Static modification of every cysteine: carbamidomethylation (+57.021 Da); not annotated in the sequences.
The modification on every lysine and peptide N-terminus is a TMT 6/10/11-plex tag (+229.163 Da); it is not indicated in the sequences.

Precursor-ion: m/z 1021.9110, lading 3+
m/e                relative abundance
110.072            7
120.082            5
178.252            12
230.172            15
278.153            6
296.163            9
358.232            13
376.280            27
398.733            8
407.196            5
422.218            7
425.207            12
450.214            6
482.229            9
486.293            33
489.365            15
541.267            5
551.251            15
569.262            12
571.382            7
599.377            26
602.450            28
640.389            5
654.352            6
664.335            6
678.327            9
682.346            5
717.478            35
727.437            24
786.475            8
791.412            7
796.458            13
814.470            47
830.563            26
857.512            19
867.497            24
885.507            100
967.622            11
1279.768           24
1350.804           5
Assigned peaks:
376.28 y1 +K
489.37 y2 +I
602.45 y3 +L
717.48 y4 +D
830.56 y5 +L
967.62 y6 +H
1279.77 y9 +PTN
640.39 y9++
1350.80 y10 +A
358.23 b1 +Q
486.29 b2 +Q
599.38 b3 +I
727.44 b4 +Q
814.47 b5 +S
885.51 b6 +A
796.46 b5-H2O
867.50 b6-H2O
571.38 a3
786.48 a5
857.51 a6
278.15 internal PPT-H2O
296.16 internal PPT
425.21 internal PPTE
450.21 internal PTNH
482.23 internal PPTEG
569.26 internal PPTEGS
678.33 internal PTNHLD
110.07 imm. H
120.08 imm. F
230.17 cleaved tag
Possible identities:
1) QQIQSAPPTEGSLFAPTNHLDLIK, firm, 99%
Modifications: only the fixed ones
Elemental formula: C132[13C]8H225N33[15N]2O41
Calculated mass: 3062.6806 Da
Share of listed intensity explained: 88%
Cleavages seen: 14 of 23
Protein's organism: Desulfitobacterium hafniense

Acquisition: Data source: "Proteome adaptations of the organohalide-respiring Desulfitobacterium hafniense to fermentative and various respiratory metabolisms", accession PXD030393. The sample was obtained from Desulfitobacterium hafniense DCB-2. Conditions of this sample: strain: DCB-2; material: cells; extract: OFF-Gel peptide fraction; fraction: 05. The protease used was trypsin. Precursors were fragmented using HCD; instrument: Orbitrap Fusion Lumos.